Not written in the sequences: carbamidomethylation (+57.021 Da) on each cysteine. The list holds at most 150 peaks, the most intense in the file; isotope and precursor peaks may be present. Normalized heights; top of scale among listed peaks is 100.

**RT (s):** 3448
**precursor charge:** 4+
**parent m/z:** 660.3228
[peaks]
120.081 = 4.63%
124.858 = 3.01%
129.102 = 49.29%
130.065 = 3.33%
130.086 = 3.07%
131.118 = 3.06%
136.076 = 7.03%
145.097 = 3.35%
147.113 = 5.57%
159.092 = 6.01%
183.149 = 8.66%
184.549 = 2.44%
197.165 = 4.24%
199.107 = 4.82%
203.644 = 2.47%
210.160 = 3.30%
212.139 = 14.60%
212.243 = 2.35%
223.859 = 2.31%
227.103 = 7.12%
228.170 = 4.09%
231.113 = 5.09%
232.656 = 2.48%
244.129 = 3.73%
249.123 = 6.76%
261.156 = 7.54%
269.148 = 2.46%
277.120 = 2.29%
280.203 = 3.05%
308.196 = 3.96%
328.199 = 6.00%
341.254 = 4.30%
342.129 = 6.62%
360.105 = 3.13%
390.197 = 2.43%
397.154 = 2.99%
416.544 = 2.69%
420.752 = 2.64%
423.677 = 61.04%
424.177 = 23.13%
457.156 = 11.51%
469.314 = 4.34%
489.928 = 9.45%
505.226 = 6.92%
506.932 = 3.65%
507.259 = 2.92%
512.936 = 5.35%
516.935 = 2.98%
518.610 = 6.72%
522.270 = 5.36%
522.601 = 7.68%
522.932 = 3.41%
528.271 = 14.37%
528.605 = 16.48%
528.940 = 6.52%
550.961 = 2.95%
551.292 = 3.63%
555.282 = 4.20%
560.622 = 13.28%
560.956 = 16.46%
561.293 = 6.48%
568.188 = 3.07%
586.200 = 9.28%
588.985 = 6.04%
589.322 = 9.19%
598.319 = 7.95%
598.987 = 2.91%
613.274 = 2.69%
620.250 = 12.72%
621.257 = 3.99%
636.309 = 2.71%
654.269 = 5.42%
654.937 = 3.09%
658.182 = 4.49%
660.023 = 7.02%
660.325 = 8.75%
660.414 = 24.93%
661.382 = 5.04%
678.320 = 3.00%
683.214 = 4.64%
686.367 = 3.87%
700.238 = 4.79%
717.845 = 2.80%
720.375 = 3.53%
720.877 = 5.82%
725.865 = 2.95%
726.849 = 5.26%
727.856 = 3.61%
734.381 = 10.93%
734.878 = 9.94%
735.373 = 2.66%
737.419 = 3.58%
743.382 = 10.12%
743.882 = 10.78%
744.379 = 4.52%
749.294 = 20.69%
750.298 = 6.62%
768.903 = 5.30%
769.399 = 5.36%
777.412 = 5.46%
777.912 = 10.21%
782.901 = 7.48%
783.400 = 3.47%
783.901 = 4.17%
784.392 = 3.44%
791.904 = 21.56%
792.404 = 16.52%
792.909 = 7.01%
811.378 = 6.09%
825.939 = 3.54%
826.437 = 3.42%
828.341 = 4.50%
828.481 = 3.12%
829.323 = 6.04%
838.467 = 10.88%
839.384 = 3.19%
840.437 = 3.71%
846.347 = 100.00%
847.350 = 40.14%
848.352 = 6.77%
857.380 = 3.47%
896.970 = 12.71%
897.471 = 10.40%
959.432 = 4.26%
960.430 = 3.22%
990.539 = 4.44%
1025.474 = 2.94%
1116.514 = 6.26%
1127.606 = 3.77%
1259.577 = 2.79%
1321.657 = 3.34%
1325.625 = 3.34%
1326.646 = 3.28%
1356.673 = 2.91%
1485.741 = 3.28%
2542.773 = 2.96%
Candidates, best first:
#1 KVIQWATYHKDDPPLPEDDENK (prob. 0.99)
Mods: none | Explained intensity: 64% | Backbone bonds with an ion: 16 of 21 | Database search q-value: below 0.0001 | Source protein: S-phase kinase-associated protein 1 (LOC113508299, A0A7E5X1J7) | Protein positions: 56-77 | Species: Trichoplusia ni
Labelled peaks: y1-H2O = 129.102; y1-NH3 = 130.086; Imm-Y = 136.076; y1 = 147.113; Imm-W = 159.092; int(PE-CO) = 199.107; b2-H2O = 210.160; int(PE) = 227.103; b2 = 228.170; y2-NH3 = 244.129; y2 = 261.156; int(PPL) = 308.196; b5++ = 328.199; b3 = 341.254; int(PED) = 342.129; int(EDD) = 360.105; y3 = 390.197; y7++ = 423.677; y7++ 13C = 424.177; int(PEDD) = 457.156; b4 = 469.314; y4 = 505.226; b13+++ = 528.271; b13+++ 13C = 528.605; b13+++ 13C2 = 528.940; b14+++ = 560.622; b14+++ 13C = 560.956; b14+++ 13C2 = 561.293; int(PEDDE) = 586.200; b15+++ = 598.319; y5 = 620.250; y5 13C = 621.257; precursor++++ = 660.325; int(PEDDEN) = 700.238; b12++ = 743.382; b12++ 13C = 743.882; b12++ 13C2 = 744.379; y6 = 749.294; y6 13C = 750.298; b13-H2O++ = 782.901; b13-H2O++ 13C = 783.400; b13-H2O++ 13C2 = 783.901; b13++ = 791.904; b13++ 13C = 792.404; b13++ 13C2 = 792.909; y7-H2O = 828.341; y7-NH3 = 829.323; b14++ = 840.437; y7 = 846.347; y7 13C = 847.350; y7 13C2 = 848.352; b15++ = 896.970; b15++ 13C = 897.471; y8 = 959.432; y8 13C = 960.430; b8 = 990.539; b9 = 1127.606; b12 = 1485.741

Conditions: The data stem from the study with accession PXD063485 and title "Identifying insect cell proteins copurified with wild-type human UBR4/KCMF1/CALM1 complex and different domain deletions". Sample species: Trichoplusia ni. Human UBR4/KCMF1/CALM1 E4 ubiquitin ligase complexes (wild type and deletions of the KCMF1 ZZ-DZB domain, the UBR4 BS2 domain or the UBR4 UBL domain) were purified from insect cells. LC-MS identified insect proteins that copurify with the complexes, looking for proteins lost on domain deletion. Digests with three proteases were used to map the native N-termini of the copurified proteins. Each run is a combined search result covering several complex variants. The sample: strain: High Five cells; material: purified recombinant human UBR4/KCMF1/CALM1 complex with copurified insect proteins; extract: HisTrap affinity and size-exclusion purification. The protein sample was treated with trypsin for digestion. The fragmentation method was HCD, and the measurements were made on Orbitrap Exploris 480.